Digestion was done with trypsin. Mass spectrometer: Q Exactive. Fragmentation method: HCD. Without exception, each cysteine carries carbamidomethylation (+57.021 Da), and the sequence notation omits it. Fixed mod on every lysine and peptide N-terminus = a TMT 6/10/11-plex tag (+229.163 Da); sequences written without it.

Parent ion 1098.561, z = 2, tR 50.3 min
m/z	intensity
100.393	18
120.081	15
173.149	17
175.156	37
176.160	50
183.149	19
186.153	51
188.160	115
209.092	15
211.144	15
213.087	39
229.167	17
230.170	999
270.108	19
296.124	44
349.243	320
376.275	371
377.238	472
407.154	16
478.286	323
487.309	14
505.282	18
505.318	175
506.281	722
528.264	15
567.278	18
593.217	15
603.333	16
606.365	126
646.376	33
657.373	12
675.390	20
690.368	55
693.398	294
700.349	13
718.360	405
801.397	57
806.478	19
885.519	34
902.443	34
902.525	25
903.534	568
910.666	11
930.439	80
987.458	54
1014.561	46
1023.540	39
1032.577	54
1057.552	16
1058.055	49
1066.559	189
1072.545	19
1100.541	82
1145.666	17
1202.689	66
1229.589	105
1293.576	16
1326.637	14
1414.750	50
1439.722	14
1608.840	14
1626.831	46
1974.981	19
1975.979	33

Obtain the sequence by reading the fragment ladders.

The precursor is at m/z 1098.561, its charge is 2+, and its neutral mass is 2195.107 Da.

y fragments, read from the C-terminus, starting with one water and one proton (19.018):
y1 376.275: +357.257 = K(+229.16)
y2 505.318: +129.043 = E
y3 606.365: +101.047 = T
y4 693.398: +87.033 = S
y5 806.478: +113.080 = L/I
y6 903.534: +97.056 = P
y7 1032.577: +129.043 = E
y8 1145.666: +113.089 = L/I
y9 1202.689: +57.023 = G
Step from the final y ion to the whole peptide (MH+): 993.43 = an unresolved gap

b series (read from the N-terminus; start 1.007, a proton):
b1 377.238: +376.231 = F with the terminal +229.16
b2 506.281: +129.043 = E
b3 603.333: +97.052 = P
b4 718.360: +115.027 = D
b? 1293.576: +575.216 = an unresolved gap

The complement of y 1202.689 lies 276.07 from b 718.360: tentatively E + M(+15.99), order unknown

Reading, N- to C-terminus: FEPD[276.07 Da]GLEPLSTEK (unresolved stretches are given as masses). I and L are not distinguished.

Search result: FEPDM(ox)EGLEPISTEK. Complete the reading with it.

The gap of 276.07 is M(ox)E, calculated 276.078.
Its calculated mass is 2195.107 Da, and the precursor gives 2195.107.

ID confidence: high, 99%
Assigned peaks: 376.275 -> y(1) +K, 505.318 -> y(2) +E, 606.365 -> y(3) +T, 693.398 -> y(4) +S, 806.478 -> y(5) +I, 903.534 -> y(6) +P, 1032.577 -> y(7) +E, 1145.666 -> y(8) +L, 1202.689 -> y(9) +G, 377.238 -> b(1) +F, 506.281 -> b(2) +E, 603.333 -> b(3) +P, 718.360 -> b(4) +D, 1293.576 -> b(9), 487.309 -> y(2)-18, 675.390 -> y(4)-18, 885.519 -> y(6)-18, 1014.561 -> y(7)-18, 1626.831 -> y(13)-64, 700.349 -> b(4)-18, 801.397 -> b(5)-64, 930.439 -> b(6)-64, 987.458 -> b(7)-64, 1100.541 -> b(8)-64, 1229.589 -> b(9)-64, 1326.637 -> b(10)-64, 1439.722 -> b(11)-64, 349.243 -> a(1), 478.286 -> a(2), 690.368 -> a(4), 1066.559 -> precursor-64^2, 183.149 -> int PI-28, 211.144 -> int PI, 213.087 -> int PD, 528.264 -> int PISTE, 120.081 -> immonium F, 230.170 -> cleaved tag